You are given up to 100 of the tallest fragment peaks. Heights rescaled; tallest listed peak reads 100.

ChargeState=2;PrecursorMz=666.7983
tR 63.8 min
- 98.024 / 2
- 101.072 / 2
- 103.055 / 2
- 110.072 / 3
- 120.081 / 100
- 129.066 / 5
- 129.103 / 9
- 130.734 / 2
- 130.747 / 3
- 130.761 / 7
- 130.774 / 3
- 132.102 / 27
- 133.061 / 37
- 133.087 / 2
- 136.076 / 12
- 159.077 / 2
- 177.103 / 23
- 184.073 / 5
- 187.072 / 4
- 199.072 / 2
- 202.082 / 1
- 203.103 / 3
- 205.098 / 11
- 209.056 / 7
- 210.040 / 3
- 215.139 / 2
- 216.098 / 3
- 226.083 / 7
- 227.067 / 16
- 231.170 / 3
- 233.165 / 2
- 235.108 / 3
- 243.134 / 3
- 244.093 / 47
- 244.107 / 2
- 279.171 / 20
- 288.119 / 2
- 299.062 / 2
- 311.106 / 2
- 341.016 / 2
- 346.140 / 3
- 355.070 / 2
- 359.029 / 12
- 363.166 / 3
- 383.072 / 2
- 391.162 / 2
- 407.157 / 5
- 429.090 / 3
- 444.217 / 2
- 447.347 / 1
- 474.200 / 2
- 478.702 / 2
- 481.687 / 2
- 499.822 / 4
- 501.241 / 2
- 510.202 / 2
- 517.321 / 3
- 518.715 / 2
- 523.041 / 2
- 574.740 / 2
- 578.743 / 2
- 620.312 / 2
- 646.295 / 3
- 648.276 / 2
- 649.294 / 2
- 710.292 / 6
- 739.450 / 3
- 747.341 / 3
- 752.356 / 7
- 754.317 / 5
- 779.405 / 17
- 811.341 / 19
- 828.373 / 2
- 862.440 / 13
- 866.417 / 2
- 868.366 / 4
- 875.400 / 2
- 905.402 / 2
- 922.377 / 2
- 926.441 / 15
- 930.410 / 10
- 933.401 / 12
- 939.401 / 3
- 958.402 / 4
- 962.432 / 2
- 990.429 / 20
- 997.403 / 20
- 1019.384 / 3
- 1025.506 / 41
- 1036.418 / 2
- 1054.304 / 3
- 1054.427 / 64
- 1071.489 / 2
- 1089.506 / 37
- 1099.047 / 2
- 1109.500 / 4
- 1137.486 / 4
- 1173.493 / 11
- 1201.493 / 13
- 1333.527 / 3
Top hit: DQYM[Oxidation]RTGEGFL
Chance of being right: 0.99
Modifications: oxidation on M4
Formula: C57H85N15O20S
Intensity explained: 72%
Backbone bonds with an ion: 9 of 10
Measured neutral mass: 1331.582 Da
Residues whose order the peaks leave open: D1-Q2
Fragment ions:
- imm. Q, 101.07
- imm. F, 120.08
- y1+, 132.10
- imm. Y, 136.08
- internal TG, 159.08
- internal GF-CO, 177.10
- internal GE, 187.07
- internal GF, 205.10
- a2+, 216.10
- b2-H2O+, 226.08
- b2-NH3+, 227.07
- b2+, 244.09
- y2+, 279.17
- internal TGE, 288.12
- internal YM[Oxidation], 311.11
- internal GEGF, 391.16
- b3+, 407.16
- internal RTGE, 444.22
- b9-H2O++, 518.72
- b5-CH4SO+, 646.30
- b5+, 710.29
- b6-CH4SO+, 747.34
- y7+, 779.41
- b6+, 811.34
- y8-CH4SO+, 862.44
- b7+, 868.37
- y8+, 926.44
- b8-CH4SO+, 933.40
- b9-CH4SO+, 990.43
- b8+, 997.40
- y9-CH4SO+, 1025.51
- b9-H2O+, 1036.42
- b9+, 1054.43
- y9-H2O+, 1071.49
- y9+, 1089.51
- a10+, 1173.49
- b10+, 1201.49

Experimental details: The material is from Homo sapiens. The sample: material: leukemic blasts; clinical group: acute myeloid leukemia; extract: MHC class I peptides. Note that the peptides were measured with no protease digestion. Instrument = Q Exactive HF.